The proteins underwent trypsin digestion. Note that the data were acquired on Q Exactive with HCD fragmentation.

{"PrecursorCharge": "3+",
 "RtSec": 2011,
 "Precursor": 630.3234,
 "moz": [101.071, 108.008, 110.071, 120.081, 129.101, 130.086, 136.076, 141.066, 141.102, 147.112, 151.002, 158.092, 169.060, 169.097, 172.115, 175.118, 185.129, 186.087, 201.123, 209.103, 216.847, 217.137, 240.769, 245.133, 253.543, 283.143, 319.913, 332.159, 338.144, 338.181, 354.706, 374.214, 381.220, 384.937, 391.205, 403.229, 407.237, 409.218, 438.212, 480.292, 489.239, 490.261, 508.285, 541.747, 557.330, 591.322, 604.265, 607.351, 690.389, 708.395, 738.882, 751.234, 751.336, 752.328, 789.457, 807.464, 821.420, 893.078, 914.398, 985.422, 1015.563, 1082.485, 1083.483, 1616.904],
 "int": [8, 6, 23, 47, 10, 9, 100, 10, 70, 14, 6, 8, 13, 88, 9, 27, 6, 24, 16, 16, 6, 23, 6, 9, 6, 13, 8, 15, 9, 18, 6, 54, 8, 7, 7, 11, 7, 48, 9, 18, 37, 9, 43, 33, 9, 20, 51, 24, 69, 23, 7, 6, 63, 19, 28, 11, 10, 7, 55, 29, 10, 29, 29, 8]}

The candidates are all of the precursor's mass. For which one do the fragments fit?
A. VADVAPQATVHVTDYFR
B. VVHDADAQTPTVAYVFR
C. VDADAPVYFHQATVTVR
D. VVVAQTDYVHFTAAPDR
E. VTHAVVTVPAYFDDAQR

(E)

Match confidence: 0.99
Identified fragments: y1 175.118, y3 374.214, y4 489.239, y5 604.265, y6 751.336, y7 914.398, y8 985.422, y9 1082.485, y9(2+) 541.747, b2 201.123, b3 338.181, b4 409.218, b5 508.285, b6 607.351, b7 708.395, b7(2+) 354.706, b8 807.464, y1-NH3 158.092, b4-H2O 391.205, b7-H2O 690.389, b8-H2O 789.457, a4 381.220, a5 480.292, PA-CO internal 141.102, PA internal 169.097, HA internal 209.103, PAY internal 332.159, HAVV internal 407.237, Imm-Q 101.071, Imm-H 110.071, Imm-F 120.081, Imm-Y 136.076, y9+i 1083.483